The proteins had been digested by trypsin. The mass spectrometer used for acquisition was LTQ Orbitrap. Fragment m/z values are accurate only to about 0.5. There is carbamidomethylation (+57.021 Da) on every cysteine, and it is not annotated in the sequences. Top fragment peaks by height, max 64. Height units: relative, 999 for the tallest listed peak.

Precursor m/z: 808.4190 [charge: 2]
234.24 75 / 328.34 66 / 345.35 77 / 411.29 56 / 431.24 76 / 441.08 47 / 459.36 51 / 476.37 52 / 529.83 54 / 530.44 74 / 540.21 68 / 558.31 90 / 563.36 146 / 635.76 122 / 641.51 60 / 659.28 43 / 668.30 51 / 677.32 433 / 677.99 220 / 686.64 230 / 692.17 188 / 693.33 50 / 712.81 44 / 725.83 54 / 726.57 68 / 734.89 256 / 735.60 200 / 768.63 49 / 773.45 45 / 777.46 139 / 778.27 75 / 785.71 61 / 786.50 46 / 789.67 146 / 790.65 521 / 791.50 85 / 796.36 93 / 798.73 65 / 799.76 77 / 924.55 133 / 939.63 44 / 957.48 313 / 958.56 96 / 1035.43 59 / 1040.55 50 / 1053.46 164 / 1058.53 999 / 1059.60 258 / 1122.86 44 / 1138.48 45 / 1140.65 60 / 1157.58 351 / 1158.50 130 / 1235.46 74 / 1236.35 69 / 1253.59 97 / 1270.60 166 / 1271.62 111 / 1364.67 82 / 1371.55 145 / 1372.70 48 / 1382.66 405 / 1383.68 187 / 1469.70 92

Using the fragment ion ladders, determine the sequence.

Converting the precursor at m/z 808.4190 (2+) to neutral mass gives 1614.823 Da.

Reading from the C-terminal end, the y series starts at water plus a proton (19.018):
y2 234.24: +215.22 = possibly K/Q + S, or N + T
y4 476.37: +242.13 = possibly E + L/I, or K/Q + N
y5 563.36: +86.99 = S
y6 692.17: +128.81 = E
y8 957.48: +265.31 = possibly H + K/Q
y9 1058.53: +101.05 = T
y10 1157.58: +99.05 = V
y11 1270.60: +113.02 = L/I
y12 1371.55: +100.95 = T
What remains between the final y ion and the whole peptide (MH+)? 244.28 = possibly D + E, or F + P, or L/I + M, or M(+15.99) + P

Starting from a proton (1.007), the b series reads from the N-terminus:
b 459.36: +458.35 = residues not identified by this step
b 558.31: +98.95 = V
b 659.28: +100.97 = T
b 796.36: +137.08 = H
b 924.55: +128.19 = K/Q
b 1053.46: +128.91 = E
b 1253.59: +200.13 = possibly A + E, or L/I + S, or T + V
b 1382.66: +129.07 = E
b 1469.70: +87.04 = S
From the last b ion to the whole peptide (MH+, less water): 128.12 = K/Q

Between the cleavages of b 1253.59 and y 476.37, by the precursor mass: 113.12 = L/I

Partial sequence: [244.28 Da]TLVTH(K/Q)ESLES(K/Q). Any L could be I.

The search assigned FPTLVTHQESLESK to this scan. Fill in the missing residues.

Gap 244.28 -> FP (244.121)
Total: 1614.825 Da calculated, 1614.823 Da from the precursor.

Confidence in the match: 99%
Fragment annotation: y2 at 234.24 | a4 at 431.24 | b4-H2O at 441.08 | b4 at 459.36 | y4 at 476.37 | y9^2 at 529.83 | a5 at 530.44 | b5-H2O at 540.21 | b5 at 558.31 | y5 at 563.36 | y11^2 at 635.76 | b6 at 659.28 | y12-H2O^2 at 677.32 | y12^2 at 686.64 | y6 at 692.17 | y6 M+1 at 693.33 | y13^2 at 734.89 | b7 at 796.36 | b8 at 924.55 | y8 at 957.48 | y8 M+1 at 958.56 | b9-H2O at 1035.43 | y9-H2O at 1040.55 | b9 at 1053.46 | y9 at 1058.53 | y9 M+1 at 1059.60 | y10 at 1157.58 | y10 M+1 at 1158.50 | b11 at 1253.59 | y11 at 1270.60 | y11 M+1 at 1271.62 | b12-H2O at 1364.67 | y12 at 1371.55 | y12 M+1 at 1372.70 | b12 at 1382.66 | b12 M+1 at 1383.68 | b13 at 1469.70